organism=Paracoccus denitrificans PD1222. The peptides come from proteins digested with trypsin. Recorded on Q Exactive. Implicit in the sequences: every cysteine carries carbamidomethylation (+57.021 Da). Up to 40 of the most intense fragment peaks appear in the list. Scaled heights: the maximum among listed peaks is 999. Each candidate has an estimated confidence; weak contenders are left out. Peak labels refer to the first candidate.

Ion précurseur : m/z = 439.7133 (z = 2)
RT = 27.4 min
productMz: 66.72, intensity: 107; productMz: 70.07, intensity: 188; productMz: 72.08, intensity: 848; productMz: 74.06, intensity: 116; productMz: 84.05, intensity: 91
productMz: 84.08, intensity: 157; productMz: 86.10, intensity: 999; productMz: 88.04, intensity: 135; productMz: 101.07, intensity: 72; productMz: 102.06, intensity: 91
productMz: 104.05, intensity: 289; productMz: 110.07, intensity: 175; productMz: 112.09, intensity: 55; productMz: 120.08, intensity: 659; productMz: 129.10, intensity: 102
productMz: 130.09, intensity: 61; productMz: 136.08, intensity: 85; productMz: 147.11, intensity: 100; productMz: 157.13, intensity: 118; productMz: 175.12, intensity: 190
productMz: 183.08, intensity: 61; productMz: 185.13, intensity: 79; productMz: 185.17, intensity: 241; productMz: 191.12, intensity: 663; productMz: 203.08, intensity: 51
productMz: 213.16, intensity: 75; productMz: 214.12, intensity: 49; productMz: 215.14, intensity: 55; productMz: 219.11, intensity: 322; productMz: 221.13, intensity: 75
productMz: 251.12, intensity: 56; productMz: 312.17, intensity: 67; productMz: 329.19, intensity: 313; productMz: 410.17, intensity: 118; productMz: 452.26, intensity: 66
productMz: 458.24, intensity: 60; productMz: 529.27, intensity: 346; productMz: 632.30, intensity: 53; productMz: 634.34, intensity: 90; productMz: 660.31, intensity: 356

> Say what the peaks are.
y1 +R: 175.12
y3 +PG: 329.19
y4 +E: 458.24
y5 +A: 529.27
y6 +M: 660.31
b2 +AF: 219.11
y3-17: 312.17
a2: 191.12
MA internal: 203.08
imm(P): 70.07
imm(E-18): 84.05
imm(E): 102.06
imm(M): 104.05
imm(R-17): 112.09
imm(F): 120.08

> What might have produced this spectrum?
{"AFMAEPGR": 0.99}

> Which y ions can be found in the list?
y1, y3, y4, y5 and y6.

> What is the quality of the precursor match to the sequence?
The calculated m/z is 439.7131, so the error is +0.5 ppm.